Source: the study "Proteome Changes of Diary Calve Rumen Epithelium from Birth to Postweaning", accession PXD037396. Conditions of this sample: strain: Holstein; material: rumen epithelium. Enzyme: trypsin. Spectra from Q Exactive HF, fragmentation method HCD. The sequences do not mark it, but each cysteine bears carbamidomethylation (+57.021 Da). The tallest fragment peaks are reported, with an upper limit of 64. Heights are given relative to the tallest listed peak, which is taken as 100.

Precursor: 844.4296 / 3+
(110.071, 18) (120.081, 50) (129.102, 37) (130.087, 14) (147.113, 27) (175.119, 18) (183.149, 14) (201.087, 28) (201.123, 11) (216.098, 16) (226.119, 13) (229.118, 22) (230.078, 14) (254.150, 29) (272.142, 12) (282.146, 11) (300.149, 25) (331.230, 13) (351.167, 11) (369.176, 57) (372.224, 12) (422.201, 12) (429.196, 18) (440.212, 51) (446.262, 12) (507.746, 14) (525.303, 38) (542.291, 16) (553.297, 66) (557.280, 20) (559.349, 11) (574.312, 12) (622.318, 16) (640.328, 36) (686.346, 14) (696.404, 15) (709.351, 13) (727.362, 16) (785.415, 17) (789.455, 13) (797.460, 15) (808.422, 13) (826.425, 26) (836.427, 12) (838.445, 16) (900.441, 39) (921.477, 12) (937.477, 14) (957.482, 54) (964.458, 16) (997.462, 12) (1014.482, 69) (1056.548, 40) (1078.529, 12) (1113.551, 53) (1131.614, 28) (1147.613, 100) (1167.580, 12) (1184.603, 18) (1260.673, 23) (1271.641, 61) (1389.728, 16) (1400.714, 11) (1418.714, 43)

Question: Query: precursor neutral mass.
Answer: Using (m/z − 1.00728) × 3, the mass is 2530.267 Da.

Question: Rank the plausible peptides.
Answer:
1. KVNAEGSVDNVFSQVCTHLDALK (90%)

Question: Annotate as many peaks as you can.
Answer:
110.07  immonium H
120.08  immonium F
129.10  y1-H2O
130.09  y1-NH3
147.11  y1
201.09  AE internal
201.12  LD-CO internal
216.10  SQ internal
229.12  LD internal
230.08  DN internal
331.23  y3
446.26  y4
507.75  b10++
542.29  b5
557.28  b11++
559.35  y5
686.35  b7
696.40  y6
785.42  b8
797.46  y7
900.44  b9
957.48  y8
997.46  b10-NH3
1014.48  b10
1056.55  y9
1113.55  b11
1167.58  y10-NH3
1184.60  y10
1271.64  y11
1400.71  y12-H2O
1418.71  y12